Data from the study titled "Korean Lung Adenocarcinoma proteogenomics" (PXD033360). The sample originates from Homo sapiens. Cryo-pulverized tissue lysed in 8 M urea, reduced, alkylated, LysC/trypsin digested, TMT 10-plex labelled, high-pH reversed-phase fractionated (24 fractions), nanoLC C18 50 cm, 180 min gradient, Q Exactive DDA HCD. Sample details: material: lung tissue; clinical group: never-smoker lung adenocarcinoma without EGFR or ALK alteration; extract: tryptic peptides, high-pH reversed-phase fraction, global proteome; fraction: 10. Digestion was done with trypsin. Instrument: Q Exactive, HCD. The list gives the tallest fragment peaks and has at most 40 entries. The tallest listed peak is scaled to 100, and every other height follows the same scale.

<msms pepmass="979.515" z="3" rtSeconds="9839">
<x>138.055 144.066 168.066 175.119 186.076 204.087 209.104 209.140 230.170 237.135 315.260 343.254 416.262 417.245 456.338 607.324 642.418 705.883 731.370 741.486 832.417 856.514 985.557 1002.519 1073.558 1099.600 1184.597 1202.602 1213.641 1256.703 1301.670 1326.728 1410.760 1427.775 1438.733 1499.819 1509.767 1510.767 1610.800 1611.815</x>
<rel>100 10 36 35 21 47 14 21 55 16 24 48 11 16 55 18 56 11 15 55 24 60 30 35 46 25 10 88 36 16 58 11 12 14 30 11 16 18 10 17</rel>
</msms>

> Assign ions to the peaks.
175.119  y1
209.104  int(AH)
209.140  int(HV-28)
230.170  cleaved tag
237.135  int(HV)
315.260  a1
343.254  b1
417.245  y3
456.338  b2
642.418  b3
731.370  y6
741.486  b4
832.417  y7
856.514  b5
985.557  b6
1002.519  y9
1073.558  y10
1099.600  b7
1184.597  y11-18
1202.602  y11
1213.641  b8
1301.670  y12
1326.728  b9
1410.760  b10-17
1427.775  b10
1438.733  y13
1509.767  y14
1510.767  y14 13C
1610.800  y15
1611.815  y15 13C

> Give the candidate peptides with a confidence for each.
(+229.16)-ILWVDENNLTAHVEAGITGQELER
Conf.: 0.99

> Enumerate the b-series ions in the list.
b1, b2, b3, b4, b5, b6, b7, b8, b9 and b10.

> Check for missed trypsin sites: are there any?
None.

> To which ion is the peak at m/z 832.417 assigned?
The ion observed at m/z 832.417 is y7. It represents the last 7 residues (TGQELER), charge 1+.

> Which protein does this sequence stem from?
Alkyldihydroxyacetonephosphate synthase, peroxisomal (AGPS, O00116), residues 266 to 289.